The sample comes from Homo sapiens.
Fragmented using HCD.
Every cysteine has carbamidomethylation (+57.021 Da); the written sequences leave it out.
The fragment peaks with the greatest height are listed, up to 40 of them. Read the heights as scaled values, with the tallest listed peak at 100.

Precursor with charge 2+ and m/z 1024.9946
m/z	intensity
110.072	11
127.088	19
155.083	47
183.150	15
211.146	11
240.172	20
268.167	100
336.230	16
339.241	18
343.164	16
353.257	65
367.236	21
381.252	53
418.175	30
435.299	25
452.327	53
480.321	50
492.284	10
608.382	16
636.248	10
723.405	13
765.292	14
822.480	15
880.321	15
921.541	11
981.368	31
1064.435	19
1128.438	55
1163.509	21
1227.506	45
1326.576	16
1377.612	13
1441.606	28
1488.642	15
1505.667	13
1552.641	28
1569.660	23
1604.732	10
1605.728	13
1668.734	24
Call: GPLLVQDVVFTDEM[+15.9949]AHFD
Probability correct: 99%
Molecular formula: C92H137N21O30S
Monoisotopic mass: 2047.9561 Da
Mass error: +9.1 ppm
Intensity explained: 90%
Bonds covered: 13 of 17
Protein match: Catalase (CAT, P04040)
Taxon: Homo sapiens
Neutral mass: 2047.975 Da
Stretches of unproven order: G1-P2, M14-A15, H16-D18
What each peak is:
110.072	11	immonium H
127.088	19	a2+
155.083	47	b2+
183.150	15	PL-CO internal
211.146	11	PL internal
240.172	20	a3+
268.167	100	b3+
336.230	16	unknown
339.241	18	unknown
343.164	16	VQD internal
353.257	65	a4+
367.236	21	unknown
381.252	53	b4+
418.175	30	y3+
435.299	25	unknown
452.327	53	a5+
480.321	50	b5+
492.284	10	unknown
608.382	16	b6+
636.248	10	y5+
723.405	13	b7+
765.292	14	y6+
822.480	15	b8+
880.321	15	y7+
921.541	11	b9+
981.368	31	y8+
1064.435	19	y9-CH4SO+
1128.438	55	y9+
1163.509	21	y10-CH4SO+
1227.506	45	y10+
1326.576	16	y11+
1377.612	13	y12-CH4SO+
1441.606	28	y12+
1488.642	15	unknown
1505.667	13	y13-CH4SO+
1552.641	28	y13-NH3+
1569.660	23	y13+
1604.732	10	y14-CH4SO+
1605.728	13	y14-CH4SO+ M+1
1668.734	24	y14+